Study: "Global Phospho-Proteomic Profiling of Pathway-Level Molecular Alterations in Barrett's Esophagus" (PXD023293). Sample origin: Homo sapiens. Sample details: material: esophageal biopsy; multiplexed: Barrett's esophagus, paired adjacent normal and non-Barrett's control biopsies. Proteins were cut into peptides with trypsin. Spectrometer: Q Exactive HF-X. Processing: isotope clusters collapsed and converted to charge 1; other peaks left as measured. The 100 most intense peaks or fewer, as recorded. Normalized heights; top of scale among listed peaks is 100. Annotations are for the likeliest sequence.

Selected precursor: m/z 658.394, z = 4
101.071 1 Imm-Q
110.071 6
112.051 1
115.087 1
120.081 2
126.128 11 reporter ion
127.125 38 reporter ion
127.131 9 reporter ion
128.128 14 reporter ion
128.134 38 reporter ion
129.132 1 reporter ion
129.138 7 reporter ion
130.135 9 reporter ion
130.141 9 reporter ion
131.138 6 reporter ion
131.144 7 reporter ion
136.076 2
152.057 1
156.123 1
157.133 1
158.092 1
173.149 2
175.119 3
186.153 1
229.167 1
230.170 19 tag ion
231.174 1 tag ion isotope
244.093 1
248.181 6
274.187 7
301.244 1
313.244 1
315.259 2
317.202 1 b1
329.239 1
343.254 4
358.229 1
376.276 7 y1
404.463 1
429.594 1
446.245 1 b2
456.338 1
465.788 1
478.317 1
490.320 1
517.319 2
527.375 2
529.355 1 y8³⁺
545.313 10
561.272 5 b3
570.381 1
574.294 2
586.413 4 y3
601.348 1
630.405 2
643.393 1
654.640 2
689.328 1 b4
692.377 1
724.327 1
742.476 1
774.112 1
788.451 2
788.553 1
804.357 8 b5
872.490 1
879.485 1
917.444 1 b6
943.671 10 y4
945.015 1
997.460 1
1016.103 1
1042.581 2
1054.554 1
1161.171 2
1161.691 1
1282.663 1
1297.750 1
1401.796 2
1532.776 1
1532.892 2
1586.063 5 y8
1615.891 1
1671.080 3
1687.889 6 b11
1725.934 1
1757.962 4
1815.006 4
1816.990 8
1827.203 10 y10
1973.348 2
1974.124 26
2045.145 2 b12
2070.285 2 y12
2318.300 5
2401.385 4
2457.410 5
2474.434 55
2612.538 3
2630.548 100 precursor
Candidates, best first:
1. [TMT6plex]-SEDQDLQGLK[TMT6plex]DK[TMT6plex]PLK[TMT6plex] | 99%
Modified residues: a TMT 6/10/11-plex tag on the N-terminus, a TMT 6/10/11-plex tag on K10, a TMT 6/10/11-plex tag on K12 and a TMT 6/10/11-plex tag on K15 | Chemical formula: C105[13C]16H204N24[15N]4O35 | Monoisotopic mass: 2629.5462 Da | Backbone bonds with an ion: 10 of 14 | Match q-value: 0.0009 | Measured neutral mass: 2629.547 Da